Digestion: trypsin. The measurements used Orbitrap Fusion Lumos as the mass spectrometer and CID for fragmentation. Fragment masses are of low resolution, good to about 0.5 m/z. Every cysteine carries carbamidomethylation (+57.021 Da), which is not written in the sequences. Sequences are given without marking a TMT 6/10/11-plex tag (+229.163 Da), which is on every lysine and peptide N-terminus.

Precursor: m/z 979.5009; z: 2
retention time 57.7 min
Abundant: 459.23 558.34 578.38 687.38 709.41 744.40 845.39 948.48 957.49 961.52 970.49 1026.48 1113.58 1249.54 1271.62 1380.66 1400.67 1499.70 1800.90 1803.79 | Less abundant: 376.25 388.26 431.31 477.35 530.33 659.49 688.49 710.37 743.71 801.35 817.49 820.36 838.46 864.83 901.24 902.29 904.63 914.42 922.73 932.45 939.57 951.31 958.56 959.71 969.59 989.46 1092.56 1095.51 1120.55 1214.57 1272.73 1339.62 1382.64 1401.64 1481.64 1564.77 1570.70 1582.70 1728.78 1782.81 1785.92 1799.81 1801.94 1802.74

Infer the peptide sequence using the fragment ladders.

Given a precursor m/z of 979.5009 and a charge of 2+, the neutral mass equals 1956.987 Da.

y series, read from the C-terminus, beginning at water plus a proton (19.018):
y1 376.25: +357.23 = K(+229.16)
y2 477.35: +101.10 = T
y3 578.38: +101.03 = T
y4 709.41: +131.03 = M
y5 838.46: +129.05 = E
y6 969.59: +131.13 = M
y7 1026.48: +56.89 = G
y8 1113.58: +87.10 = S
y9 1214.57: +100.99 = T
y10 1271.62: +57.05 = G
y11 1400.67: +129.05 = E
y12 1499.70: +99.03 = V
y13 1570.70: +71.00 = A
Last y ion to MH+: 387.29 = tentatively A + S, or G + T, after taking off the terminal +229.16, order unknown

The b ladder begins at 1.007 (a proton) and is read from the N-terminus:
b2 388.26: +387.25 = tentatively A + S, or G + T, after taking off the terminal +229.16, order unknown
b3 459.23: +70.97 = A
b4 558.34: +99.11 = V
b5 687.38: +129.04 = E
b6 744.40: +57.02 = G
b7 845.39: +100.99 = T
b8 932.45: +87.06 = S
b9 989.46: +57.01 = G
b10 1120.55: +131.09 = M
b11 1249.54: +128.99 = E
b12 1380.66: +131.12 = M
b13 1481.64: +100.98 = T
b14 1582.70: +101.06 = T
MH+ minus water minus the last b ion: 357.28 = K(+229.16)

Combined: [gap 387.25]AVEGTSGMEMTTK. These steps give only the mass of each gap.

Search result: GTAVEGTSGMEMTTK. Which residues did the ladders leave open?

[TMT6plex]-GT weighs 387.232, for the gap of 387.25.
The peptide's calculated mass is 1956.990 Da.

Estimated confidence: 0.99
Assignments:
mz,ion
1271.62,y10
970.49,prec-H2O(2+)
687.38,b5
1400.67,y11
558.34,b4
1026.48,y7
1249.54,b11
1113.58,y8
709.41,y4
459.23,b3
845.39,b7
578.38,y3
744.40,b6
1499.70,y12
1380.66,b12
1120.55,b10
477.35,y2
388.26,b2
1481.64,b13
376.25,y1
838.46,y5
817.49,a7
932.45,b8
530.33,a4
1582.70,b14
1214.57,y9
1382.64,y11-H2O
1272.73,y10 isotope
1570.70,y13
914.42,b8-H2O
989.46,b9
659.49,a5
710.37,y4 isotope
1564.77,b14-H2O
969.59,y6
1095.51,y8-H2O
431.31,a3
1401.64,y11 isotope
1092.56,a10
688.49,b5 isotope
904.63,a8
820.36,y5-H2O